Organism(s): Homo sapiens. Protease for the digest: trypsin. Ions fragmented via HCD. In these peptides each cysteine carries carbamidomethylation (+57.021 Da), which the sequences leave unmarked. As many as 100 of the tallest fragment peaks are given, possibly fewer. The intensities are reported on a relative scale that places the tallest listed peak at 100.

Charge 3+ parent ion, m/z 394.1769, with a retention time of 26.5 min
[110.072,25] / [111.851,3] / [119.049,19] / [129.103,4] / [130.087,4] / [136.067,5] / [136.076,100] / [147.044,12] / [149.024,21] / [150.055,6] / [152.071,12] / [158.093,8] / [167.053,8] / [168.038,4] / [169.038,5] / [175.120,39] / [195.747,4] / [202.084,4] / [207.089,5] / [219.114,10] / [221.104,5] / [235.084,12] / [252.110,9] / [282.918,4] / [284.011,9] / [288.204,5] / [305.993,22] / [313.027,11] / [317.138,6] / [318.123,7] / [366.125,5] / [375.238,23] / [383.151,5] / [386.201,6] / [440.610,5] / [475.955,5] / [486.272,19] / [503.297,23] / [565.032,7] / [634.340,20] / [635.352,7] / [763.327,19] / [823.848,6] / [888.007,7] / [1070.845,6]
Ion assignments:
175.120  y1 +R
288.204  y2 +L
375.238  y3 +S
503.297  y4 +Q
634.340  y5 +M
386.201  y6++ +H
158.093  y1-NH3
486.272  y4-NH3
110.072  Imm-H
136.076  Imm-Y
Likeliest peptide: YMN(+0.98)HMQSLR
Confidence in the match: fairly confident, 85%
Close rivals: YMNHMQSLR isolated at M+1 (doubtful, 5%)
The extra dalton could be deamidation or an isotope peak.
Cleavages seen: 6 of 8; Organism: Homo sapiens; Neutral mass: 1179.509 Da